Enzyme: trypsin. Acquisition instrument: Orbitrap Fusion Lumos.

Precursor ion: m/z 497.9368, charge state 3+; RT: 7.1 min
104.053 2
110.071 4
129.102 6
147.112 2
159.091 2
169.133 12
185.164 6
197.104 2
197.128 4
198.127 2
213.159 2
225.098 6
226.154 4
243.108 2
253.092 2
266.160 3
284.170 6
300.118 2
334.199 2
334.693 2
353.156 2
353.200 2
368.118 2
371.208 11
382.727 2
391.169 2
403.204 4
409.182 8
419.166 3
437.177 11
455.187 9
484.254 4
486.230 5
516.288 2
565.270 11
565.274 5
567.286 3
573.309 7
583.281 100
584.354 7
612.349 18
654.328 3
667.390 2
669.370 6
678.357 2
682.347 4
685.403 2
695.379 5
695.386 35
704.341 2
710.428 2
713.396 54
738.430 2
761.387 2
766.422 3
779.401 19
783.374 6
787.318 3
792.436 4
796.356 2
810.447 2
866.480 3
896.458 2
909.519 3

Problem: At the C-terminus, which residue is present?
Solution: Lysine, written K.

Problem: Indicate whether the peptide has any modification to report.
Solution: No, none to report.

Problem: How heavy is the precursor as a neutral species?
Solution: From (m/z − 1.00728) × 3 we get 1490.789 Da.

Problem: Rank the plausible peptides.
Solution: KPSWLTPVPDSHK
Match probability: 99%

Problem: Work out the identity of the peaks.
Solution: y1+ 147.112, y2+ 284.170, y4+ 486.230, y5+ 583.281, y6+ 682.347, y7+ 779.401, b2+ 226.154, b5+ 612.349, b6+ 713.396, b7+ 810.447, b8+ 909.519, y1-H2O+ 129.102, y2-H2O+ 266.160, y5-H2O+ 565.274, y7-H2O+ 761.387, b6-H2O+ 695.386, b7-H2O+ 792.436, a5+ 584.354, a6+ 685.403, int PV-CO 169.133, int SH-CO 197.104, int PV 197.128, int SH 225.098, int PDS 300.118, int PDSH 437.177, int PSWL 484.254, immonium H 110.071, immonium W 159.091

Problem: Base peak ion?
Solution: The peak at m/z 583.281 belongs to y5+, i.e. the last 5 residues (PDSHK), charge 1+.

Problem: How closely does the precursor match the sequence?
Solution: theoretical_mz=497.9367; error=+0.3 ppm.

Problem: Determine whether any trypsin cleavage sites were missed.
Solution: None were missed.